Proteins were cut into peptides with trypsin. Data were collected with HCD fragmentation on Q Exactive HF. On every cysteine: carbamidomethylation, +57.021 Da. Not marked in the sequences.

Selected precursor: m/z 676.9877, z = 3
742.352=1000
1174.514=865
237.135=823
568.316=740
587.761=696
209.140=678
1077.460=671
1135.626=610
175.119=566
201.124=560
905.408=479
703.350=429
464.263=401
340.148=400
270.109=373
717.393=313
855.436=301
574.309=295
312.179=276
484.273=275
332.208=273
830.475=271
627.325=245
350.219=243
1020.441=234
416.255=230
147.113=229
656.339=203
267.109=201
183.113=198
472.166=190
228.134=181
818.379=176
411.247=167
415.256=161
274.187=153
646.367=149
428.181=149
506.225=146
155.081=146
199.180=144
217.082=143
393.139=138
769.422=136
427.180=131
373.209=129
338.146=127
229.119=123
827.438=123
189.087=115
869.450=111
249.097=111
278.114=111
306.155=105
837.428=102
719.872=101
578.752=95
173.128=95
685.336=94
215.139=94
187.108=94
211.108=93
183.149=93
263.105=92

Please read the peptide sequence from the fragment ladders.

The neutral mass of the precursor (m/z 676.9877, 3+) is 2027.941 Da.

With water plus a proton (19.018) as the starting point, the y ladder from the C-terminus reads:
y1 175.119: +156.101 = R
y2 312.179: +137.060 = H
y3 411.247: +99.068 = V
y4 574.309: +163.062 = Y
y5 703.350: +129.041 = E
y6 818.379: +115.029 = D
y7 905.408: +87.029 = S
y8 1020.441: +115.033 = D
y9 1077.460: +57.019 = G
y10 1174.514: +97.054 = P
From the final y ion to the full peptide (MH+): 854.43 = a gap of unknown composition

b ladder as read from the N-terminus, with a proton (1.007) as the base:
b2 237.135: +236.128 = a gap that could be H + V
b3 350.219: +113.084 = L/I
b4 464.263: +114.044 = N
b5 627.325: +163.062 = Y
b6 742.352: +115.027 = D
b7 855.436: +113.084 = L/I

From these steps alone: <gap 236.128>LNYDLPGDSDEYVHR. Read L as L or I.

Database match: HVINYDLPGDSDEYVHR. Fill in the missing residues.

- HV: calculated 236.127, observed 236.128
Calculated mass 2027.934 Da; observed 2027.941 Da.

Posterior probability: 99%
Identified fragments:
int. PG: 155.081
y1: 175.119
int. DL-28: 201.124
a2: 209.140
int. IN: 228.134
int. DL: 229.119
b2: 237.135
int. PGD: 270.109
int. NY: 278.114
y2: 312.179
b3-18: 332.208
b3: 350.219
int. NYD: 393.139
y3: 411.247
b4: 464.263
int. PGDSD: 472.166
int. INYD: 506.225
y4: 574.309
y10-18^2+: 578.752
y10^2+: 587.761
b5: 627.325
y5-18: 685.336
y5: 703.350
b6: 742.352
y6: 818.379
a7: 827.438
b7-18: 837.428
b7: 855.436
y7: 905.408
y8: 1020.441
y9: 1077.460
y10: 1174.514